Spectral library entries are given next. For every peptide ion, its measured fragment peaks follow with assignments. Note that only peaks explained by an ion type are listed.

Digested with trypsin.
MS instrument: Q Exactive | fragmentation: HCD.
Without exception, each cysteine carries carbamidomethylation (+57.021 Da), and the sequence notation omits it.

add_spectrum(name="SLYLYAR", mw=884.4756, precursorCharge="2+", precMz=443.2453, mz=[86.10, 136.08, 158.09, 173.13, 175.12, 201.12, 246.16, 409.22, 522.30, 685.37], relInt=[74, 56, 6, 100, 32, 43, 5, 25, 28, 51], label=["imm. L/I", "imm. Y", "y1-NH3", "a2", "y1", "b2", "y2", "y3", "y4", "y5"])
Confidence: 0.98

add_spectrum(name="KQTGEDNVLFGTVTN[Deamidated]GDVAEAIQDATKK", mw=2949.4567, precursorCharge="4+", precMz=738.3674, mz=[436.71, 447.29, 544.27, 562.31, 659.30, 673.35, 690.38, 730.86, 773.34, 781.39, 830.92, 855.38, 872.41, 874.49, 881.45, 900.95, 909.96, 935.45, 968.45, 983.49, 985.49, 986.51, 1003.54, 1031.03, 1040.03, 1074.58, 1132.57, 1173.65, 1345.70, 1460.72, 1561.78], relInt=[14, 7, 6, 9, 7, 19, 13, 15, 58, 74, 26, 10, 100, 13, 20, 22, 70, 7, 6, 63, 50, 26, 17, 12, 11, 30, 7, 10, 11, 11, 13], label=["b8++", "y4", "b5", "y5", "b6", "y13++", "y6", "y14++", "b7", "y15++", "y16++", "b8-NH3", "b8", "y8", "y17++", "y18-H2O++", "y18++", "b27+++", "b9-NH3", "y19++", "b9", "y9-NH3", "y9", "y20-H2O++", "y20++", "y10", "b10", "y11", "y13", "y14", "y15"])
Confidence: 0.99